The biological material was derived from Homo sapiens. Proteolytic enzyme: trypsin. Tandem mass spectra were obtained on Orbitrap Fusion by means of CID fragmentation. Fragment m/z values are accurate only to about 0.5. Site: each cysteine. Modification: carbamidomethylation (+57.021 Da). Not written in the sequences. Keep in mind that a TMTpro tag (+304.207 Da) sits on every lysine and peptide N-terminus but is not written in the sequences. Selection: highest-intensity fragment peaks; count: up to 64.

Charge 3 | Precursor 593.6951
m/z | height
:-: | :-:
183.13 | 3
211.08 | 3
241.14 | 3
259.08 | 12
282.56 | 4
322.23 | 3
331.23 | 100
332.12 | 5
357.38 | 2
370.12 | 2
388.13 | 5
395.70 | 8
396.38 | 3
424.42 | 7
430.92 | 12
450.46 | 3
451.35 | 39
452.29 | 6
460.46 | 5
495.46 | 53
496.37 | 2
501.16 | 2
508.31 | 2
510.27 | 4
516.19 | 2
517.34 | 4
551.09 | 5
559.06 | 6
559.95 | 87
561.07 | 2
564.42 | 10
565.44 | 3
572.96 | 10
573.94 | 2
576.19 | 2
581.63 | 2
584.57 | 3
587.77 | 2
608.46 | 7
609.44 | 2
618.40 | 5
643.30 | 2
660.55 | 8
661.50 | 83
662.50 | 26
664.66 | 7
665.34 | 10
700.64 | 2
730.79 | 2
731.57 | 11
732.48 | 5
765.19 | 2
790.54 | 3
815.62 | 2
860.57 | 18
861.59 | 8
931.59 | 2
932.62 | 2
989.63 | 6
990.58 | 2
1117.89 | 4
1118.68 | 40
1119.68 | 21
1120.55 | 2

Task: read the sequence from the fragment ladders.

Precursor: m/z 593.6951; charge: 3+; neutral mass: 1778.063 Da.

y ladder (C-terminus first), start = water + proton (19.018):
y1 451.35: +432.33 = K(+304.21)
y2 564.42: +113.07 = L/I
y3 661.50: +97.08 = P
y4 790.54: +129.04 = E
End of the y ladder to MH+: 988.53 = a stretch of undetermined residues

Start at 1.007 (a proton) and follow the b series from the N-terminus:
b2 517.34: +516.33 = a gap that could be D + P, or L/I + V, after taking off the terminal +304.21
b3 618.40: +101.06 = T
b4 731.57: +113.17 = L/I
b5 860.57: +129.00 = E
b6 989.63: +129.06 = E
b7 1118.68: +129.05 = E
From the last b ion to the whole peptide (MH+, less water): 642.38 = a stretch of undetermined residues

The steps fix [516.33]TLEEEPLK, where a mass stands for residues that they leave open. L stands for leucine or isoleucine, which have the same mass.

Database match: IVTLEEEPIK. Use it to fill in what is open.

516.33: (tmtpro)-IV, 516.360 by calculation
Its calculated mass is 1778.069 Da, and the precursor gives 1778.063.

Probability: 0.99
What each peak is:
331.23,y3 2+
430.92,b5 2+
451.35,y1
452.29,y1 M+1
460.46,y5 2+
495.46,b6 2+
517.34,b2
559.95,b7 2+
564.42,y2
565.44,y2 M+1
608.46,b8 2+
618.40,b3
661.50,y3
662.50,y3 M+1
665.34,b9 2+
731.57,b4
732.48,b4 M+1
790.54,y4
860.57,b5
861.59,b5 M+1
989.63,b6
990.58,b6 M+1
1118.68,b7
1119.68,b7 M+1